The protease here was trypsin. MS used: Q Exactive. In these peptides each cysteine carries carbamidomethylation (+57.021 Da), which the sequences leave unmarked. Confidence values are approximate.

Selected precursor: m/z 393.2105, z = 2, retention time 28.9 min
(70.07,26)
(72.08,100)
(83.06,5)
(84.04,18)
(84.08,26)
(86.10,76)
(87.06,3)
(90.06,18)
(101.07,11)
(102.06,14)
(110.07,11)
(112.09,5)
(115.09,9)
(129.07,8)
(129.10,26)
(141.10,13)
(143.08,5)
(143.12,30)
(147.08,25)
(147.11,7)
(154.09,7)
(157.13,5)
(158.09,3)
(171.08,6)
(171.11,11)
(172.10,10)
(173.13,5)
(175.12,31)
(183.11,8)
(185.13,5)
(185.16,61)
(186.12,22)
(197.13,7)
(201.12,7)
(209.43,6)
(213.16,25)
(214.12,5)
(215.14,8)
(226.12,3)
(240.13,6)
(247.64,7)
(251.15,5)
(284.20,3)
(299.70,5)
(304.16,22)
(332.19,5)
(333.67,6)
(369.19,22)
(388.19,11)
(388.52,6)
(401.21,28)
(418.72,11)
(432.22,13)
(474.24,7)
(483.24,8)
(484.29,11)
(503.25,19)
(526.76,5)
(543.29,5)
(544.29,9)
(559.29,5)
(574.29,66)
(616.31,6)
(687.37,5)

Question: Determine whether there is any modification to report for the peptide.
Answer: No modifications to list.

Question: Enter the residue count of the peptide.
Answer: 7 amino acid residues.

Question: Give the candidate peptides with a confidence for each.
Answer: EIAAPER, 0.95

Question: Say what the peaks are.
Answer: {"175.12": "y_1", "304.16": "y_2", "401.21": "y_3", "543.29": "y_5", "158.09": "y_1-NH3", "102.06": "a_1", "215.14": "a_2", "240.13": "int. AAP", "70.07": "P immonium", "84.04": "E-H2O immonium", "86.10": "L/I immonium", "112.09": "R-NH3 immonium"}

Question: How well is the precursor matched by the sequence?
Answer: Calc. m/z 393.2112, error -1.9 ppm.